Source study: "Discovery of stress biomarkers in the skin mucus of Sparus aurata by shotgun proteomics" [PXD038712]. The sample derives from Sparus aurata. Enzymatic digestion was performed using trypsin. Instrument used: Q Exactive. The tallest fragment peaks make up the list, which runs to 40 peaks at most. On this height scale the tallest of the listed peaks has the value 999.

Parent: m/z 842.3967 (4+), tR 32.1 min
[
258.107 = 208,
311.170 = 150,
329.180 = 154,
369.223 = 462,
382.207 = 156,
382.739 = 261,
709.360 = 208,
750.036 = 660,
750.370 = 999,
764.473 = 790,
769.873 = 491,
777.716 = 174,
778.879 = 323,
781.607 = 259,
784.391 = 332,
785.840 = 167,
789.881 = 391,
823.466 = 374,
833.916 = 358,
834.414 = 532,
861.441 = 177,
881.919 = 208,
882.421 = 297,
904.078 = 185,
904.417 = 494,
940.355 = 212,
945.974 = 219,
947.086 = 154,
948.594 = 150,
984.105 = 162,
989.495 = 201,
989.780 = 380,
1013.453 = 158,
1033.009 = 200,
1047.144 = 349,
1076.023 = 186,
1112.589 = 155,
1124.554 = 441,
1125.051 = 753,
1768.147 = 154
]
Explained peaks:
* 789.88 = y15(2+)
* 881.92 = y17(2+) +PS
* 904.08 = y26(3+)
* 947.09 = y27(3+) +E
* 989.78 = y29(3+) +GA
* 1013.45 = y30(3+) +A
* 1047.14 = y31(3+) +T
* 329.18 = b3 +LNT
* 311.17 = b3-18
* 382.21 = b4-18
* 882.42 = y17(2+) iso1
* 904.42 = y26(3+) iso1
Best hit: LNTAGAESTSDRQDASPSPASSSSAAHQTEHLR
Estimated probability: 60%
Other possibilities: something else - 40%
Neutral mass: 3365.558 Da